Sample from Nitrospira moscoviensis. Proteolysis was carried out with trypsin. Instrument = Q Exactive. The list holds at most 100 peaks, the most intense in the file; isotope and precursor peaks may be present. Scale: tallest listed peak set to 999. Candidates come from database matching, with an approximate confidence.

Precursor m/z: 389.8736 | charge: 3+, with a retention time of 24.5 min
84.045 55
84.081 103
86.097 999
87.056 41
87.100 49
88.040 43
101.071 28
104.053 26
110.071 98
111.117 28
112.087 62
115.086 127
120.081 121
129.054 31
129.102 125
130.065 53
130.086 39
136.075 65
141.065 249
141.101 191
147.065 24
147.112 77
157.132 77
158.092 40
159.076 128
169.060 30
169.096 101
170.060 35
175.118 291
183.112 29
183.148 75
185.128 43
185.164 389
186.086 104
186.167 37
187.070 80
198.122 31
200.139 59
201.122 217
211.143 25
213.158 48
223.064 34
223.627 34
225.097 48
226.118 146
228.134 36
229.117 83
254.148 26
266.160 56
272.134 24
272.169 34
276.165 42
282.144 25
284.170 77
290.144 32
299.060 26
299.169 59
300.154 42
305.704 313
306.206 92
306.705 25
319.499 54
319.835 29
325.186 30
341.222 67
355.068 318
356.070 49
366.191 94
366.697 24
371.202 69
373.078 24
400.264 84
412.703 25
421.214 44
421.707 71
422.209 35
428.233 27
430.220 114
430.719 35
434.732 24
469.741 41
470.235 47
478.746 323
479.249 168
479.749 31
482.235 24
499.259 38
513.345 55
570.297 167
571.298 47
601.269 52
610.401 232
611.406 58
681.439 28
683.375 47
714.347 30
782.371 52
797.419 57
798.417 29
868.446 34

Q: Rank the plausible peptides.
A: ADLANLAQSHK (confident)

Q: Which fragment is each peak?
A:
84.045  Imm-Q-17
84.081  Imm-K-17
86.097  Imm-L/I
87.056  Imm-N
87.100  Imm-L/I iso1
88.040  Imm-D
101.071  Imm-Q
110.071  Imm-H
129.102  y1-18
130.086  y1-17
147.112  y1
159.076  a2
169.060  b2-18
187.070  b2
266.160  y2-18
282.144  b3-18
284.170  y2
299.169  int LAN
300.154  b3
366.191  y10^3
371.202  y3
434.732  y8^2
482.235  y4-17
499.259  y4
570.297  y5
571.298  y5 iso1
683.375  y6